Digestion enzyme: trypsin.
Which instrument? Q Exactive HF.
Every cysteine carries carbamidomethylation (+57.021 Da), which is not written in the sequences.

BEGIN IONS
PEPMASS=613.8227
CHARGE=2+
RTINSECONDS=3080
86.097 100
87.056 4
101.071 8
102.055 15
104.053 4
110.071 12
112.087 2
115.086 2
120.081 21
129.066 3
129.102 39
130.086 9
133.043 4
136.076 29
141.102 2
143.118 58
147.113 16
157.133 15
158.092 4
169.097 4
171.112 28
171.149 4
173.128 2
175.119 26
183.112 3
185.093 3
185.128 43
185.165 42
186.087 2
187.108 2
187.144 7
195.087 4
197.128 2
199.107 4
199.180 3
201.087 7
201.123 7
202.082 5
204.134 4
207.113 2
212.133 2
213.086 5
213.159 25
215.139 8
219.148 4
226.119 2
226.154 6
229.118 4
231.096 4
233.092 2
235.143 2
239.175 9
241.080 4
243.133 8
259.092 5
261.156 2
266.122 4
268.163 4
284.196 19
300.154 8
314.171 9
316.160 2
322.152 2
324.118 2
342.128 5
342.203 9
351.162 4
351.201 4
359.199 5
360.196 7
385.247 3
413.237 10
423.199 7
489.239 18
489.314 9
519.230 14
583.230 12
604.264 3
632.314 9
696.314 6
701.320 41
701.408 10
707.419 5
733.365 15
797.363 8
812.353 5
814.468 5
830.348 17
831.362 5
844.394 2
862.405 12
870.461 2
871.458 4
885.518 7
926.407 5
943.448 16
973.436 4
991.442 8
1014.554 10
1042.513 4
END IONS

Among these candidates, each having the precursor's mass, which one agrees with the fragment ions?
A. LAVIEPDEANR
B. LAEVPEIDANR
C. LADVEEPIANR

(A)
b and y ions matched in the spectrum: 10 for A, 6 for B and 5 for C.

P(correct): 99%
What each peak is: imm L/I 86.10, imm N 87.06, imm E 102.06, imm R-NH3 112.09, a2 157.13, y1-NH3 158.09, y1 175.12, b2 185.13, b3 284.20, EPD-H2O internal 324.12, EPD internal 342.13, VIE internal 342.20, y6^2+ 351.16, y3 360.20, AVIE internal 413.24, y4 489.24, y5 604.26, y6 701.32, y7-H2O 812.35, y8-NH3 926.41, y8 943.45, y9 1042.51